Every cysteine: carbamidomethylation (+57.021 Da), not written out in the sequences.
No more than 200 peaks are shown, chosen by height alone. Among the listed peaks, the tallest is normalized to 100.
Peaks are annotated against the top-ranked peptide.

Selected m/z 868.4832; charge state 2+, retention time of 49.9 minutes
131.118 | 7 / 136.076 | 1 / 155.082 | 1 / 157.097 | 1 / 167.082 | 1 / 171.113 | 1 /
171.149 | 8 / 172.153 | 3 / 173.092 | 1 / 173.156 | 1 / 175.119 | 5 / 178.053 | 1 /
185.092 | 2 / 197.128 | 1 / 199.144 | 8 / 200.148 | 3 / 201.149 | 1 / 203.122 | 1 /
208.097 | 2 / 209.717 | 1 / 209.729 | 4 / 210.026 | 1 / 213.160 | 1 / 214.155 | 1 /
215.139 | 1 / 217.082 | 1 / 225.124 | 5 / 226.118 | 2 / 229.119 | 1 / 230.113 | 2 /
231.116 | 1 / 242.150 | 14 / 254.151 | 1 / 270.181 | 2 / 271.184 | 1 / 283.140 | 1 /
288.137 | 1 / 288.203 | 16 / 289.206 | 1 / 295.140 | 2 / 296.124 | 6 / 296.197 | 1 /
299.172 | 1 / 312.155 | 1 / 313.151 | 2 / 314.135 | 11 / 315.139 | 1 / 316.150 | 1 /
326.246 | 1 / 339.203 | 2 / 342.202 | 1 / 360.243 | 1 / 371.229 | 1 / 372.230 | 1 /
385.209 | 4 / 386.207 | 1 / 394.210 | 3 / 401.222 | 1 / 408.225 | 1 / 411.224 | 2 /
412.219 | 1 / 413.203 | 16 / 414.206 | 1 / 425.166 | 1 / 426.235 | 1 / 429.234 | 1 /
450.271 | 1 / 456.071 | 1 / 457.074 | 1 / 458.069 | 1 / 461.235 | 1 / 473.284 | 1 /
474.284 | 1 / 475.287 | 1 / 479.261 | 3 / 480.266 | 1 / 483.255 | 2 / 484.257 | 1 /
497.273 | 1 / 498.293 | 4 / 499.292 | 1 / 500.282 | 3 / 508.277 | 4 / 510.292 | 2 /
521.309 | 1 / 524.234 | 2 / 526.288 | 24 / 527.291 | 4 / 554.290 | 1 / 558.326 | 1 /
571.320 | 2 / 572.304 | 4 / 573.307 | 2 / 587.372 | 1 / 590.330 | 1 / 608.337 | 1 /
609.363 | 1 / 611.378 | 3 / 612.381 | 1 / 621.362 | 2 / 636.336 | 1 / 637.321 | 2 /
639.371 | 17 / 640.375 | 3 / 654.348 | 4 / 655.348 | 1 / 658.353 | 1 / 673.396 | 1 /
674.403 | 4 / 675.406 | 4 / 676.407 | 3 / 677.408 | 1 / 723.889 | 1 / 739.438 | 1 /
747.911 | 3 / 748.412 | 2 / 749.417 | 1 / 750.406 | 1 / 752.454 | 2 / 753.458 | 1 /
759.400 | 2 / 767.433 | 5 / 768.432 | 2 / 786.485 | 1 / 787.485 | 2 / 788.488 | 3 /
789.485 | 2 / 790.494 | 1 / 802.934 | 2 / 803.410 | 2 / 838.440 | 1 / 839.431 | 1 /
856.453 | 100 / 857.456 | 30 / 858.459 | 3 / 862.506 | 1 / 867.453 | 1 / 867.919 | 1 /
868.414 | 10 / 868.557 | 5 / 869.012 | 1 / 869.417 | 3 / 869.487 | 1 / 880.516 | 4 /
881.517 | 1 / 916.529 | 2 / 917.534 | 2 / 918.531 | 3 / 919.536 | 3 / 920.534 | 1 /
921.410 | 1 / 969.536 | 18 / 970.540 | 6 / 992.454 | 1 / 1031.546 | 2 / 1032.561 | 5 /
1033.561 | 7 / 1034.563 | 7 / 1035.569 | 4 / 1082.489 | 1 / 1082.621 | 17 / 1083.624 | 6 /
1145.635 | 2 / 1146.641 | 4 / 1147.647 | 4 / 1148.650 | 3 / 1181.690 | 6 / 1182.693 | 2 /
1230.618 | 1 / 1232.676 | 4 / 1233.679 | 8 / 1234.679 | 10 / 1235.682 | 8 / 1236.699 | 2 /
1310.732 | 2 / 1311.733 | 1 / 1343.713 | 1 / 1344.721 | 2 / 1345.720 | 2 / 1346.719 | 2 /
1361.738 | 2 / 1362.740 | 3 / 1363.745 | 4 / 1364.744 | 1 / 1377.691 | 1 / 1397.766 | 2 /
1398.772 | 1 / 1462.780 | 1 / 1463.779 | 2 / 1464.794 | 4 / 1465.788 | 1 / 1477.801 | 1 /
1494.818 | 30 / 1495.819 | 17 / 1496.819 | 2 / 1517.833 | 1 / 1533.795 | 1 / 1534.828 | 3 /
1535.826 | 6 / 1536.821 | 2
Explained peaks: [(856.453, "y8"), (1494.818, "y14"), (857.456, "y8 iso1"), (526.288, "internal PSEVL"), (969.536, "y9"), (1495.819, "y14 iso1"), (1082.621, "y10"), (639.371, "internal PSEVLI"), (288.203, "y2"), (413.203, "internal PSEV"), (242.150, "b2"), (314.135, "internal PSE"), (1181.690, "y11"), (1083.624, "y10 iso1"), (970.540, "y9 iso1"), (296.124, "internal PSE-H2O"), (225.124, "b2-NH3"), (175.119, "y1"), (767.433, "b7"), (654.348, "b6"), (527.291, "internal PSEVL iso1"), (880.516, "b8"), (640.375, "internal PSEVLI iso1"), (858.459, "y8 iso2"), (747.911, "y14^2"), (500.282, "y4"), (185.092, "internal PS"), (1182.693, "y11 iso1"), (483.255, "y4-NH3"), (226.118, "internal QP"), (637.321, "b6-NH3"), (759.400, "y7"), (339.203, "b3"), (1310.732, "y12"), (1397.766, "y13"), (571.320, "y5"), (1496.819, "y14 iso2"), (295.140, "internal QPS-H2O"), (802.934, "y15-H2O^2"), (768.432, "b7 iso1"), (313.151, "internal QPS"), (748.412, "y14^2 iso1"), (838.440, "y8-H2O"), (1311.733, "y12 iso1"), (289.206, "y2 iso1"), (750.406, "b7-NH3"), (1398.772, "y13 iso1"), (429.234, "internal SEVL"), (414.206, "internal PSEV iso1"), (636.336, "b6-H2O"), (658.353, "y6"), (316.150, "internal SEV"), (342.202, "internal EVL"), (881.517, "b8 iso1"), (839.431, "y8-NH3"), (426.235, "b4"), (315.139, "internal PSE iso1"), (217.082, "internal SE"), (167.082, "internal PS-H2O"), (214.155, "a2"), (655.348, "b6 iso1"), (157.097, "internal PS-CO"), (213.160, "internal VL"), (408.225, "b4-H2O"), (229.119, "internal EV"), (484.257, "y4-NH3 iso1"), (326.246, "internal VLI"), (739.438, "a7"), (554.290, "y5-NH3"), (386.207, "y3-NH3"), (1477.801, "y14-NH3"), (862.506, "b8-H2O")]
Top candidate: LQPSEVLIPTSAPDIR, confident, 99%
Theoretical neutral mass: 1734.9516 Da
Precursor mass error: +0.1 ppm
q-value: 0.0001
Protein's organism: Synechocystis sp.
Order taken from the database: L1-Q2, P13-D14

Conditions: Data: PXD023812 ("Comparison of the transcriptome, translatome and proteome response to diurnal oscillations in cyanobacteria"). The analysed material came from Synechocystis sp. PCC 6803 substr. GT-I. Protease for the digest: trypsin. These are HCD spectra acquired on Q Exactive HF.